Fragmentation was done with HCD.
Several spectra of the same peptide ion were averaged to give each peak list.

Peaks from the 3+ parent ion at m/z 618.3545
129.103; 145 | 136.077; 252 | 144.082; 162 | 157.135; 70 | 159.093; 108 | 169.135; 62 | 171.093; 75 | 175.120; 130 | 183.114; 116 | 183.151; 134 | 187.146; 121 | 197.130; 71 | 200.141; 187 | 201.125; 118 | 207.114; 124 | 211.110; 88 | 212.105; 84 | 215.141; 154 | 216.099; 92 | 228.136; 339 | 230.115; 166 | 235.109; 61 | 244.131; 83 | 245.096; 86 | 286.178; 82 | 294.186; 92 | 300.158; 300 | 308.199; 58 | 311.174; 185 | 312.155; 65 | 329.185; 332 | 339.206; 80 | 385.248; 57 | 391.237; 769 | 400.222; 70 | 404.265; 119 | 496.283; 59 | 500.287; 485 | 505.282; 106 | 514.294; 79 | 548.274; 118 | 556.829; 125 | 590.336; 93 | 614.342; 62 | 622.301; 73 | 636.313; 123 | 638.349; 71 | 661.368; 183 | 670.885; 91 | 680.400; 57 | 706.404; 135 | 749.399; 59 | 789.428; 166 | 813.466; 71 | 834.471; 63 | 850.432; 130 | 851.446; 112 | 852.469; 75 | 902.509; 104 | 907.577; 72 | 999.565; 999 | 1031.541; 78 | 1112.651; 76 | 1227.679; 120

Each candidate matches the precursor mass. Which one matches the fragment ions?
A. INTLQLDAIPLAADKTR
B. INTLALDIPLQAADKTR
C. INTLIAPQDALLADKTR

B, which is INTLALDIPLQAADKTR. Ion matches (b and y): 9 for A, 17 for B and 10 for C.

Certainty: 0.99
Peak identities:
y1: 175.120
y3: 404.265
y5: 590.336
y6: 661.368
y7: 789.428
y8: 902.509
y9: 999.565
y9²⁺: 500.287
y10: 1112.651
y10²⁺: 556.829
y11: 1227.679
y11²⁺: 614.342
y12²⁺: 670.885
y13²⁺: 706.404
y15²⁺: 813.466
b2: 228.136
b3: 329.185
b2-NH3: 211.110
b3-H2O: 311.174
b3-NH3: 312.155
b5-NH3: 496.283
a2: 200.141
TL-CO internal: 187.146
TL-H2O internal: 197.130
TL internal: 215.141
NT internal: 216.099
DK internal: 244.131
TLA internal: 286.178
ALD internal: 300.158
PLQ internal: 339.206
NTLA internal: 400.222